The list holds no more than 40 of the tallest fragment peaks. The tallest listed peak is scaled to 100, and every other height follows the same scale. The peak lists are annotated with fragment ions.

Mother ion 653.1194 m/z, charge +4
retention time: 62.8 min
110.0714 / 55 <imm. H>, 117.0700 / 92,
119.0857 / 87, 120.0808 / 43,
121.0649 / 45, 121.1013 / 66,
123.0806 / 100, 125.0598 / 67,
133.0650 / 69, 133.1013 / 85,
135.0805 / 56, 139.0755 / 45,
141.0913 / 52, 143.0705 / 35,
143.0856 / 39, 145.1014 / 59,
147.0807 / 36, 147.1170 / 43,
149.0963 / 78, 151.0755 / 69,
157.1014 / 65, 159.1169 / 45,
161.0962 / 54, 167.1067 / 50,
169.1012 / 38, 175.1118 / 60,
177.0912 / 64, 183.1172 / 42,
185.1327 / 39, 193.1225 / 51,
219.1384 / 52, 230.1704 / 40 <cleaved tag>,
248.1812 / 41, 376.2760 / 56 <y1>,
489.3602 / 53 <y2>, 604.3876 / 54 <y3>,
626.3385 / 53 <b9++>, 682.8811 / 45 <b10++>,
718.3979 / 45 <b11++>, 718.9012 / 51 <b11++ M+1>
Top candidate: (tmt)-VIEVSHWGNIAVEENVDLK(tmt) 90%
Mods: a TMT 6/10/11-plex tag on the N-terminus and a TMT 6/10/11-plex tag on K19 | Formula: C112[13C]8H191N27[15N]2O35 | Precursor error: +8.4 ppm | Intensity explained: 20% | Bonds covered: 6 of 18 | Protein match: Dolichyl-diphosphooligosaccharide--protein glycosyltransferase subunit 1 (Rpn1, Q91YQ5) | Position in protein: 234-252 | Precursor neutral mass: 2608.448 Da | Residues whose order the peaks leave open: V1-N9, V12-V16

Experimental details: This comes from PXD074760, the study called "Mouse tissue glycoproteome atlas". Organism(s): Mus musculus. Sample details: strain: C57BL/6N; material: small intestine; extract: glycopeptide enriched (ZIC-HILIC); sex: 5 male and 5 female mice plus pooled reference in one TMT set. Proteins were cut into peptides with trypsin. Mass spectrometer: Orbitrap Exploris 240. Fragmentation method: HCD.